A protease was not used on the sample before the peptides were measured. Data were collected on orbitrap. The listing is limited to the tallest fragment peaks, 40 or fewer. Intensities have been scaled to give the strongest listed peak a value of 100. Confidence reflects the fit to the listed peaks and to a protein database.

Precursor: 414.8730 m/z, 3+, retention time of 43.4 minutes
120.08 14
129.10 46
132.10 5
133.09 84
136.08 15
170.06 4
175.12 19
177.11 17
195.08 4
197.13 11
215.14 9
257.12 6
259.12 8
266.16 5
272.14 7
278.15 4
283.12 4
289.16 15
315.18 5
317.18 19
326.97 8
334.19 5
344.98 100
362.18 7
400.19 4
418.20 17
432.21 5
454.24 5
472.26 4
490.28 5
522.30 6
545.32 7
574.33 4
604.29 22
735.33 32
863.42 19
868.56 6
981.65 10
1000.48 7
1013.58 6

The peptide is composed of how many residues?
Its length is 9 residues.

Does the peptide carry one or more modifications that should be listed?
No modifications to list.

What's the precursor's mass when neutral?
The expression (m/z − 1.00728) × 3 evaluates to 1241.597 Da.

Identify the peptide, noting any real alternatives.
ELHKMWENR
ID confidence: 99%

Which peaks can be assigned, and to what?
| m/z | ion |
|---|---|
| 735.33 | y5 |
| 604.29 | y4 |
| 863.42 | y6 |
| 175.12 | y1 |
| 418.20 | y3 |
| 289.16 | y2 |
| 215.14 | a2 |
| 1000.48 | y7 |
| 272.14 | y2-NH3 |
| 362.18 | b3-H2O |
| 490.28 | b4-H2O |
| 432.21 | y6^2 |
| 400.19 | y3-H2O |

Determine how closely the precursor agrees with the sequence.
With a calculated m/z of 414.8731, the error comes to -0.3 ppm.

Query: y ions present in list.
y1, y2, y3, y4, y5, y6 and y7.

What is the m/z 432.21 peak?
The ion y6^2 gives the peak at m/z 432.21; it corresponds to the last 6 residues (KMWENR), charge 2+.